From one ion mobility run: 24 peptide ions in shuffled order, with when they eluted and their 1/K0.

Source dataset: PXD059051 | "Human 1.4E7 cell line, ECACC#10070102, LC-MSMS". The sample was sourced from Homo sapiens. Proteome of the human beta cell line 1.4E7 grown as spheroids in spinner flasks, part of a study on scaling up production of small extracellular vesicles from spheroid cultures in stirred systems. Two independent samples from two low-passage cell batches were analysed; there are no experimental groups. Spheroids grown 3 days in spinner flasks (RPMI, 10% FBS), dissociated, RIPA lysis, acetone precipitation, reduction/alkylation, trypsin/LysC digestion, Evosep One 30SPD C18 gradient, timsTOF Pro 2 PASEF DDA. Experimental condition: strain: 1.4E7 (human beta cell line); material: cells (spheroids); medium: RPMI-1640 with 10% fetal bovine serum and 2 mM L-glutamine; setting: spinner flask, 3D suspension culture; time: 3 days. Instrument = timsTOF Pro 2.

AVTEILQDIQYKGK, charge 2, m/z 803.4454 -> 1/K0 1.065, RT 31.2 min
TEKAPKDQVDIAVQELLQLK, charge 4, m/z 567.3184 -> 1/K0 0.871, RT 40.3 min
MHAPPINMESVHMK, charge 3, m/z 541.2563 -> 1/K0 0.860, RT 21.3 min
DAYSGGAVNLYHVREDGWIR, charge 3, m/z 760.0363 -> 1/K0 0.991, RT 30.8 min
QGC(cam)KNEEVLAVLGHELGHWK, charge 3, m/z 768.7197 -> 1/K0 1.024, RT 35.4 min
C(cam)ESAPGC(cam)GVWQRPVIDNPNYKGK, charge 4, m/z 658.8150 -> 1/K0 0.920, RT 21.8 min
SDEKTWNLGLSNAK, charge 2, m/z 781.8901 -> 1/K0 1.020, RT 22.4 min
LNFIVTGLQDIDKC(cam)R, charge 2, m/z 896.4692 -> 1/K0 1.176, RT 37.2 min
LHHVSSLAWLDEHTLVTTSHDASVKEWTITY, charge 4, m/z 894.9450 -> 1/K0 1.007, RT 35.0 min
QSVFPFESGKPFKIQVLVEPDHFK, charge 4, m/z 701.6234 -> 1/K0 0.934, RT 36.6 min
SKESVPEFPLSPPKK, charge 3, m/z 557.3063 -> 1/K0 0.844, RT 22.0 min
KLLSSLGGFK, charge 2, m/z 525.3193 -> 1/K0 0.867, RT 23.3 min
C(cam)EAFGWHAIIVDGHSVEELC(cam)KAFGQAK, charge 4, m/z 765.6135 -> 1/K0 0.976, RT 38.4 min
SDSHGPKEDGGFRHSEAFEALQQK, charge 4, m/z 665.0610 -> 1/K0 0.879, RT 16.7 min
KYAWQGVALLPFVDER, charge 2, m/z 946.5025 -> 1/K0 1.125, RT 40.8 min
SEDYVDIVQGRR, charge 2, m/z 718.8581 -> 1/K0 1.009, RT 21.3 min
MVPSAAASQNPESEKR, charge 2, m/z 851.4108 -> 1/K0 1.113, RT 9.2 min
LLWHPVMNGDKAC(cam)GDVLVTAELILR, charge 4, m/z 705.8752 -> 1/K0 0.974, RT 42.1 min
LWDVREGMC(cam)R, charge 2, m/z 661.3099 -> 1/K0 0.953, RT 21.9 min
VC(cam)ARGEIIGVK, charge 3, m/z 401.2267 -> 1/K0 0.767, RT 13.8 min
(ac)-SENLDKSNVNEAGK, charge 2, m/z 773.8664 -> 1/K0 0.977, RT 10.4 min
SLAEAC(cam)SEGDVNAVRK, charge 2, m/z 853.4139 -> 1/K0 1.121, RT 12.3 min
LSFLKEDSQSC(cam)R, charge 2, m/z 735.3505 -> 1/K0 1.008, RT 17.8 min
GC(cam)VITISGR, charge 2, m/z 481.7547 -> 1/K0 0.803, RT 17.8 min